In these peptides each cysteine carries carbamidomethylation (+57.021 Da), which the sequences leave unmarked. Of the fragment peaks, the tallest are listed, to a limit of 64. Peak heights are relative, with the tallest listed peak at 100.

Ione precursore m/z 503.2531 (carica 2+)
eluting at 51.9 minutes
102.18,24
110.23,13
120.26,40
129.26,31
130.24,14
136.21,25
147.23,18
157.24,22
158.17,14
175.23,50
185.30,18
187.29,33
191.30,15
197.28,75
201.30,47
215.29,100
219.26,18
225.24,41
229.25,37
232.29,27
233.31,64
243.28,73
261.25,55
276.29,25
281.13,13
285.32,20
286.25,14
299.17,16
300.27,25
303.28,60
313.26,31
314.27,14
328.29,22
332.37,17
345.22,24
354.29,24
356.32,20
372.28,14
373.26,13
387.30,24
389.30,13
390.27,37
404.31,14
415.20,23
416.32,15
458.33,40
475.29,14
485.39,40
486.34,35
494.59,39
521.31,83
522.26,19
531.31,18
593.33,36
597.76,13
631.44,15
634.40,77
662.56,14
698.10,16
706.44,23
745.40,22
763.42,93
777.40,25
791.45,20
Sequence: ELEIW(diox)AGR
Confidence: 90%
Modifications: dioxidation on W5
Calculated monoisotopic mass: 1004.4927 Da
Mass error: -1.1 ppm
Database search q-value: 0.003
Neutral mass: 1004.492 Da
Assigned peaks: a2 = 215.29, y6 = 763.42, y4 = 521.31, y5 = 634.40, b2 = 243.28, y3 = 303.28, y4²⁺ = 261.25, y1 = 175.23, b2-H2O = 225.24, b4 = 485.39, precursor-H2O²⁺ = 494.59, y2 = 232.29, a1 = 102.18, b3-H2O = 354.29, y1-H2O = 157.24, y3-H2O = 285.32, y4 isotope = 522.26, b3 = 372.28

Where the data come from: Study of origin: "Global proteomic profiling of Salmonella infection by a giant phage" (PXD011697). Organism(s): Salmonella phage SPN3US. The digest was prepared with trypsin. Mass spectrometer used: Orbitrap Fusion Lumos. The fragment scans are low resolution (about ±0.5 m/z).